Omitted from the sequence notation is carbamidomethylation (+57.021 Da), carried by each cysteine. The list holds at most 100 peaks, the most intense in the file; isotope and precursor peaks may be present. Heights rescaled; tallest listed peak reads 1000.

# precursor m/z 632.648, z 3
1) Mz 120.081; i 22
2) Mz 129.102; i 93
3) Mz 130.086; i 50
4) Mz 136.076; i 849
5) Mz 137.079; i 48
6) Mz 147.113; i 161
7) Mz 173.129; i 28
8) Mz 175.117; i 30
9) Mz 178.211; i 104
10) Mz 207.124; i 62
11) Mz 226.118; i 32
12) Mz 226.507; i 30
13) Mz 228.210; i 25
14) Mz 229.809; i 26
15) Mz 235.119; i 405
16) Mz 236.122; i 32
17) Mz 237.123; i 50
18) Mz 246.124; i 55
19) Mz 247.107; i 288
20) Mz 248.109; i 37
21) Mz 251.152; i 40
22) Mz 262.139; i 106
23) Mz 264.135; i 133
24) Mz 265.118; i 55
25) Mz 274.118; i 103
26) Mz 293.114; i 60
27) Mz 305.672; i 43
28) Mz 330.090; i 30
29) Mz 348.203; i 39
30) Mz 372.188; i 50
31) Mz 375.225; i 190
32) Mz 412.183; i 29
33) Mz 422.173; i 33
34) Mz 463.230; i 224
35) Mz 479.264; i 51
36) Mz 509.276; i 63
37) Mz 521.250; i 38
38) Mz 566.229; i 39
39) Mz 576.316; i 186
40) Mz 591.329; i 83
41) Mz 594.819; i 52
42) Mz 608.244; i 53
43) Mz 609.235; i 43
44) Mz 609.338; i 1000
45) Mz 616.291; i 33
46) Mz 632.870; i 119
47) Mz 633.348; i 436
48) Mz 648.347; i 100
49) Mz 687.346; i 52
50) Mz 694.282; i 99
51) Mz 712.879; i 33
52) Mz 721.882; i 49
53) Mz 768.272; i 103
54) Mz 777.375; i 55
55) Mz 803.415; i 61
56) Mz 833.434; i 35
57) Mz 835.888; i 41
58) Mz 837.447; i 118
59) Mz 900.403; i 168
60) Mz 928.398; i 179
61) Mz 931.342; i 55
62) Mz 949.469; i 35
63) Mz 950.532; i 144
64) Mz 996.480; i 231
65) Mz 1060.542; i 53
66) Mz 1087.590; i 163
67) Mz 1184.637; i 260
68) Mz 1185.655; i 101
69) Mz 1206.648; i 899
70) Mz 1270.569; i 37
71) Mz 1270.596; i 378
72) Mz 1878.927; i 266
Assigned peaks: 147.113 [y1 +K], 262.139 [y2 +D], 375.225 [y3 +L], 609.338 [y5 +PH], 837.447 [y7 +LD], 950.532 [y8 +L], 1087.590 [y9 +H], 1184.637 [y10 +P], 129.102 [y1-H2O], 130.086 [y1-NH3], 591.329 [y5-H2O], 648.347 [y11-NH3^2], 274.118 [b2-H2O], 566.229 [b4-H2O], 694.282 [b5-H2O], 928.398 [b7-H2O], 521.250 [b8-H2O^2], 1270.569 [b10-NH3], 264.135 [a2], 207.124 [int. PH-CO], 226.118 [int. QP], 235.119 [int. PH], 251.152 [int. HL], 265.118 [int. YE-CO], 293.114 [int. YE], 348.203 [int. PHL], 463.230 [int. LDPH], 479.264 [int. HLLD], 576.316 [int. PHLLD], 136.076 [immonium Y], 137.079 [immonium Y isotope], 236.122 [int. PH isotope]
Call: QYYEQPHLLDPHLDK [99%]
PTMs: none
Theoretical neutral mass: 1894.9214 Da

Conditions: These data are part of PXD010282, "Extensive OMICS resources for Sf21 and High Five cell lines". The study's record names Spodoptera frugiperda and Trichoplusia ni. Sample details: strain: High Five; material: cells; extract: tryptic peptides, high pH reversed-phase prefractionated; method: MaxQuant Andromeda peak list, HCD FTMS. Digested with trypsin. Multiply charged fragments may be listed at their singly charged m/z, since the data were charge-deconvoluted.